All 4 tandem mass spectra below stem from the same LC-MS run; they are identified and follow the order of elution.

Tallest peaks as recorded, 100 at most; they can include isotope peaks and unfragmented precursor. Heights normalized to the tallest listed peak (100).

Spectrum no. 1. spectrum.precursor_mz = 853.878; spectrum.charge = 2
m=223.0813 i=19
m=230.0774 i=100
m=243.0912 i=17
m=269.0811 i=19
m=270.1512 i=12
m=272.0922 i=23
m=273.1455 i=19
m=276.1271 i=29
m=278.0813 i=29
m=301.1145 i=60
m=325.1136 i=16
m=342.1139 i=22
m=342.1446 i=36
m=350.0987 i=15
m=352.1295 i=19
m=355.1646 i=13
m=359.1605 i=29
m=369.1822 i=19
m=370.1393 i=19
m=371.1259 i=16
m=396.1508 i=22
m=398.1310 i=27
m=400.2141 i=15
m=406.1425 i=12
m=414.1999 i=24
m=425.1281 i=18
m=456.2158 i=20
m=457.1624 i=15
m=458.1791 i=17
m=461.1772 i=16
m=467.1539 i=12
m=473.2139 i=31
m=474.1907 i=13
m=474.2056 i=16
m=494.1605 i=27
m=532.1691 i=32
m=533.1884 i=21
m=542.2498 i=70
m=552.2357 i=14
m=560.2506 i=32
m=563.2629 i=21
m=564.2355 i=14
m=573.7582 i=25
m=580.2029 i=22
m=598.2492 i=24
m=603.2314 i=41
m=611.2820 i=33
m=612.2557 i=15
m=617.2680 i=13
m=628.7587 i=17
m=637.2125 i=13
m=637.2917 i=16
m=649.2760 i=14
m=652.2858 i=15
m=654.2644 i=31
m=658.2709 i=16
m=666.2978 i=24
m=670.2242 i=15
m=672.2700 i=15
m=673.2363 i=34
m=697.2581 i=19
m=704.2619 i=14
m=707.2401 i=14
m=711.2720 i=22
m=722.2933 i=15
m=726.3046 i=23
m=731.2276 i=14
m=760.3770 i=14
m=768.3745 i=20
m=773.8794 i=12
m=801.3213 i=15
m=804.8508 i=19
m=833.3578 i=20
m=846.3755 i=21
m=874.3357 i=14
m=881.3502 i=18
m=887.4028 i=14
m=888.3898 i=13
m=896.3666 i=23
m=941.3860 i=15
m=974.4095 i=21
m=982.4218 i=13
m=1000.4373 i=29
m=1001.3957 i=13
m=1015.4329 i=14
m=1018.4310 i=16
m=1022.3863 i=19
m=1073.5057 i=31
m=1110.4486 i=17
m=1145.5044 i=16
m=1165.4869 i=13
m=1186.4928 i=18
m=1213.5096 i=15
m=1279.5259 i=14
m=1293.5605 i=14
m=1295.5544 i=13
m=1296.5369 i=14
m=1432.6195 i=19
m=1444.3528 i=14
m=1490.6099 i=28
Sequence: DNALQSGNSQESVTEQ (probable)
PTMs: none
Formula: C66H107N21O32
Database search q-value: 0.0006
Residues whose order the peaks leave open: D1-N2, S6-S9, S12-Q16
Peak identities:
* 230.0774 = b2
* 301.1145 = b3
* 359.1605 = y3-H2O
* 414.1999 = b4
* 542.2498 = b5
* 563.2629 = y5
* 611.2820 = b6-H2O
* 612.2557 = b6-NH3
* 887.4028 = b9
* 1015.4329 = b10
* 1165.4869 = y11
* 1213.5096 = b12-H2O
* 1293.5605 = y12

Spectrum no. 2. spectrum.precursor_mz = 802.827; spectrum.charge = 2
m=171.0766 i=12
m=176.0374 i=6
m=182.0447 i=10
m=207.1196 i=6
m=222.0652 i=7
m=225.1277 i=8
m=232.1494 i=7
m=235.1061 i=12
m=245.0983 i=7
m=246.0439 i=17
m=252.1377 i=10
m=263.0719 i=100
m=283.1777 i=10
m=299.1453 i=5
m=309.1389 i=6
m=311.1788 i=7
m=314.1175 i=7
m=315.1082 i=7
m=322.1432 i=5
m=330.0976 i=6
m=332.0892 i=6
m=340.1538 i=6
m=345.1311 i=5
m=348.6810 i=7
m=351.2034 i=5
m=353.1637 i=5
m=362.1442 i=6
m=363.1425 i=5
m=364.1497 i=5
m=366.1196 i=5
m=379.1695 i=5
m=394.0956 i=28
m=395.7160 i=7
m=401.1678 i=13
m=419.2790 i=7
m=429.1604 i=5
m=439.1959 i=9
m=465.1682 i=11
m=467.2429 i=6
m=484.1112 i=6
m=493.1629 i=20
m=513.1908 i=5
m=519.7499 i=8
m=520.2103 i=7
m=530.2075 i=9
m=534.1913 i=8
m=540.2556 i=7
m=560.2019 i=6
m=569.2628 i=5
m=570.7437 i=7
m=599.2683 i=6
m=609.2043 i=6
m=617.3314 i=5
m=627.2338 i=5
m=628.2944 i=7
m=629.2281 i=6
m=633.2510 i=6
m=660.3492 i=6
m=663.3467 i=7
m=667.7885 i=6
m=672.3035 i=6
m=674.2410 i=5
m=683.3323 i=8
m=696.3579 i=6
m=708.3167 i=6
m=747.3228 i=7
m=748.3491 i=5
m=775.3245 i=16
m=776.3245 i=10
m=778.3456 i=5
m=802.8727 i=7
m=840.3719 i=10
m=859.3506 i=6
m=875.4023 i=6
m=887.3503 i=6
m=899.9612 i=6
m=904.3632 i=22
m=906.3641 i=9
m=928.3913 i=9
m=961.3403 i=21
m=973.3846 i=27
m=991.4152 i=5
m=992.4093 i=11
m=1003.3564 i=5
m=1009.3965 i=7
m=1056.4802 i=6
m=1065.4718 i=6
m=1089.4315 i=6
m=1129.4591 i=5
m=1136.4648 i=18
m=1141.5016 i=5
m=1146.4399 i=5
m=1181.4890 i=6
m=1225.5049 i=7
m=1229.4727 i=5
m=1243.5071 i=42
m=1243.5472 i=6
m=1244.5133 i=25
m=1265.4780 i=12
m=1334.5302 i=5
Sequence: DM[+15.9949]VPGKPM[+15.9949]C[+45.9877]VESFS (probable)
Peak identities:
* 235.1061 = y2-H2O
* 263.0719 = b2
* 322.1432 = y3-H2O
* 340.1538 = y3
* 362.1442 = b3
* 364.1497 = ESF internal
* 633.2510 = b11 2+
* 961.3403 = y8
* 973.3846 = b9-CH4SO
* 1089.4315 = y9
* 1136.4648 = b10
* 1146.4399 = y10
* 1225.5049 = y11-H2O
* 1243.5071 = y11
* 1244.5133 = y11 isotope
* 1265.4780 = b11
* 1334.5302 = b12-H2O

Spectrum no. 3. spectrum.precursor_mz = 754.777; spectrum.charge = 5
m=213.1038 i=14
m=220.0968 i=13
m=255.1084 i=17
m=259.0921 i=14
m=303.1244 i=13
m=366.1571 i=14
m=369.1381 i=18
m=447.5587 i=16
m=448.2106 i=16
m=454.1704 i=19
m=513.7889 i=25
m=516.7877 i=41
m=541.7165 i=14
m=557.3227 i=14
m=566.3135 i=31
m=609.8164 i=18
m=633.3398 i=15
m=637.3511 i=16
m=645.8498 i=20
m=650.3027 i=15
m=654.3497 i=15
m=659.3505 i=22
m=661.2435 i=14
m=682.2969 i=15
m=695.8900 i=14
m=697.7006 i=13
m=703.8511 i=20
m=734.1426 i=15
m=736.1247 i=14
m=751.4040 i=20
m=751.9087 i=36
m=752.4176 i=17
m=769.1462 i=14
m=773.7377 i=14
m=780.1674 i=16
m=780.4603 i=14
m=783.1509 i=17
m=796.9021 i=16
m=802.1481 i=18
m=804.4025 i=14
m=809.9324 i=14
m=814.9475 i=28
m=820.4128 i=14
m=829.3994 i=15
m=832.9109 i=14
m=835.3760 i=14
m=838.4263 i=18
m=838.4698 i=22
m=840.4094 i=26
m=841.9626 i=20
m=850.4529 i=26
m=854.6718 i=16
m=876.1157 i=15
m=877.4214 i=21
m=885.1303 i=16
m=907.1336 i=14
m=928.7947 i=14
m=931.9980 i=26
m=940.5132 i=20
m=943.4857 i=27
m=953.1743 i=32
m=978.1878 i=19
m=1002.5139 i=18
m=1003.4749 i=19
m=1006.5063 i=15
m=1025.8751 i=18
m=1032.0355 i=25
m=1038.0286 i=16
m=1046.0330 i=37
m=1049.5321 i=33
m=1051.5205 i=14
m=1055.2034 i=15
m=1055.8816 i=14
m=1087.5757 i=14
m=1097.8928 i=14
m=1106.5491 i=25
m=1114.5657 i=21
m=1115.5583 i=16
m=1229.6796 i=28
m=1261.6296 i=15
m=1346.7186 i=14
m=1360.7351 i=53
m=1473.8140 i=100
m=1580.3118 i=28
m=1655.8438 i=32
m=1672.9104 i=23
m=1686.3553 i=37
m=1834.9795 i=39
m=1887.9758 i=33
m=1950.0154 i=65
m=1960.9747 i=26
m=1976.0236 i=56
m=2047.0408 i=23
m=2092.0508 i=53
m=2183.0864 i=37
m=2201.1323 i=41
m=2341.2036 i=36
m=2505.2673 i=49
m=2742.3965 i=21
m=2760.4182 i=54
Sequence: DRVITTSTRTWALPTYNNHLYKQISNSTSGGSSN (probable)
PTMs: none
Formula: C161H253N49O56
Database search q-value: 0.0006
Residues whose order the peaks leave open: D1-T10, A12-L13, P14-T15, Y21-Q23, I24-S32, S33-N34
Peak identities:
* 220.0968 = y2
* 255.1084 = b2-NH3
* 566.3135 = b10 2+
* 659.3505 = b11 2+
* 697.7006 = b18 3+
* 751.4040 = b13 2+
* 840.4094 = y16 2+
* 841.9626 = b15-NH3 2+
* 850.4529 = b15 2+
* 931.9980 = b16 2+
* 1046.0330 = b18 2+
* 1114.5657 = b19 2+
* 2341.2036 = b20
* 2742.3965 = b23-H2O
* 2760.4182 = b23

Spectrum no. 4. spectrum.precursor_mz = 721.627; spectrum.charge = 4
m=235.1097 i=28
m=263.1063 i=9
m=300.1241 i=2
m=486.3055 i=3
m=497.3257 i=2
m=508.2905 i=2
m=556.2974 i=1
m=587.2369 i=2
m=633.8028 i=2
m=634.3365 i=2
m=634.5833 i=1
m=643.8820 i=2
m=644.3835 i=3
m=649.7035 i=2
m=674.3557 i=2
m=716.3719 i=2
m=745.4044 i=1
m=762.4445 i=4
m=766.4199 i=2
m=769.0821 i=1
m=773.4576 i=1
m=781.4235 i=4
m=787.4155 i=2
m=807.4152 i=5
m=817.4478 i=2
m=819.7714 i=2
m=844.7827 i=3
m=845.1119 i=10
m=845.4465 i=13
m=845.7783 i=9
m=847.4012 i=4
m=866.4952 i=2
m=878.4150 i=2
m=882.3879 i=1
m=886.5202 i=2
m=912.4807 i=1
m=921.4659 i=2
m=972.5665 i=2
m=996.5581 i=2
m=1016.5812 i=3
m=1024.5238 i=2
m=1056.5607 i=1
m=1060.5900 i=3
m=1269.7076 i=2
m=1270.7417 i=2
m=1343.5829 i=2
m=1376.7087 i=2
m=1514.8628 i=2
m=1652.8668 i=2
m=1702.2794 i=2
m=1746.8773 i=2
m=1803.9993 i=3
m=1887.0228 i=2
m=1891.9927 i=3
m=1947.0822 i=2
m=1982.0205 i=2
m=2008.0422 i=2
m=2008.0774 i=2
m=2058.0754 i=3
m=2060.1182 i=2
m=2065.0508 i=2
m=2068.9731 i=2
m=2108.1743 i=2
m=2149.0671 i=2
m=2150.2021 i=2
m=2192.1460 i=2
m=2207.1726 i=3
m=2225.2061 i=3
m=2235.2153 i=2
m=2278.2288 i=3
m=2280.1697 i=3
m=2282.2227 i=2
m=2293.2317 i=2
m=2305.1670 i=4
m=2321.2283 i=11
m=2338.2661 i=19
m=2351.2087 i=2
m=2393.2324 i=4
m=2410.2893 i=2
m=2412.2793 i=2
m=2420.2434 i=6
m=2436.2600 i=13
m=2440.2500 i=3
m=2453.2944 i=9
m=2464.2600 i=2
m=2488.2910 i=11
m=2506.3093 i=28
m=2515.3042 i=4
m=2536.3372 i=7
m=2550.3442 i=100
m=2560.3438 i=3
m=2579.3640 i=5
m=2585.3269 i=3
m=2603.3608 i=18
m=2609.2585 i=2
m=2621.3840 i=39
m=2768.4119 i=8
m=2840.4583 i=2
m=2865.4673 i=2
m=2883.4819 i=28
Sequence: DFAPDSTGEYRTTRPIGTRYLTRPL (probable)
PTMs: none
Formula: C127H199N37O40
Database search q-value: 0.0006
Residues whose order the peaks leave open: S6-T7, G8-R14, P15-R19, Y20-L21, T22-P24
Peak identities:
* 235.1097 = a2
* 263.1063 = b2
* 486.3055 = y4
* 643.8820 = y11 2+
* 762.4445 = y6
* 1269.7076 = y11-NH3
* 1376.7087 = b24 2+
* 1947.0822 = y16-NH3
* 2150.2021 = y18
* 2321.2283 = y20-NH3
* 2338.2661 = y20
* 2436.2600 = y21-NH3
* 2453.2944 = y21
* 2550.3442 = y22
* 2603.3608 = y23-H2O
* 2621.3840 = y23
* 2768.4119 = y24
* 2883.4819 = parent

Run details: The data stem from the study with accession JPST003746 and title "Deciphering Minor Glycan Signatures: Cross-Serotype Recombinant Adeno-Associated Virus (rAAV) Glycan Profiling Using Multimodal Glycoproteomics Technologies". Experimental condition: organism: adeno-associated virus (recombinant vector); strain: AAV serotype 5; material: purified recombinant AAV vector preparation. Proteins were digested with Asp-N. The measurements were made on timsTOF fleX MALDI-2.